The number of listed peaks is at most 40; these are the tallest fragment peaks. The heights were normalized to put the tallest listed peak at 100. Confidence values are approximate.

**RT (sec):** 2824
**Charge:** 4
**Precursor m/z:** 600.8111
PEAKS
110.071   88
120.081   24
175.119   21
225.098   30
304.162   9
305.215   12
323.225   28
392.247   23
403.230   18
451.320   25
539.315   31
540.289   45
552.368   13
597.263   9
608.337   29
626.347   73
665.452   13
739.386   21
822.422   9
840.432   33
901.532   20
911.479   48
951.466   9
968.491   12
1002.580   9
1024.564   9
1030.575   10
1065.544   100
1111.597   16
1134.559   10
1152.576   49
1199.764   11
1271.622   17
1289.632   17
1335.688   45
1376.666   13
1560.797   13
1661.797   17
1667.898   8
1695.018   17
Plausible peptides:
1. (+304.21)-SFSLGDLSHSPQTAQHVER - 0.99
Modifications: a TMTpro tag on the N-terminus
Formula: C97[13C]7H163N29[15N]2O34
Theoretical neutral mass: 2399.2154 Da
Intensity explained: 84%
Bond coverage: 16 of 18
Protein: Coiled-coil domain containing 177 (Ccdc177, D4A8V2)
Organism: Rattus norvegicus
Order not fixed by the main ion series: G5-D6, A14-Q15
Peak labels:
ion	m/z
immonium H	110.071
immonium F	120.081
y1	175.119
int. SH	225.098
y2	304.162
cleaved tag	305.215
b1	392.247
y3	403.230
b2	539.315
y4	540.289
b3-H2O	608.337
b3	626.347
y6	739.386
y7-H2O	822.422
y7	840.432
b6	911.479
y8-NH3	951.466
y8	968.491
b7	1024.564
y9	1065.544
b8	1111.597
y10-H2O	1134.559
y10	1152.576
y11-H2O	1271.622
y11	1289.632
b10	1335.688
y12	1376.666
b12	1560.797
y15	1661.797

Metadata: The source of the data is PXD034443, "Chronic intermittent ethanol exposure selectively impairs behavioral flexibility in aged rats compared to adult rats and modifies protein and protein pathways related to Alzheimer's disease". The sample is from Rattus norvegicus. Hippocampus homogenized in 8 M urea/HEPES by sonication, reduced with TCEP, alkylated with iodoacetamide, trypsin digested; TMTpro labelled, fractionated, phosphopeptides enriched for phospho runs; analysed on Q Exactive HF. Experimental condition: material: hippocampus; time: aged (70 weeks old at start); tmt mix: ethanol gavage and water gavage rats; fraction: 3. The proteins underwent trypsin digestion. Mass spectrometer used: Q Exactive HF.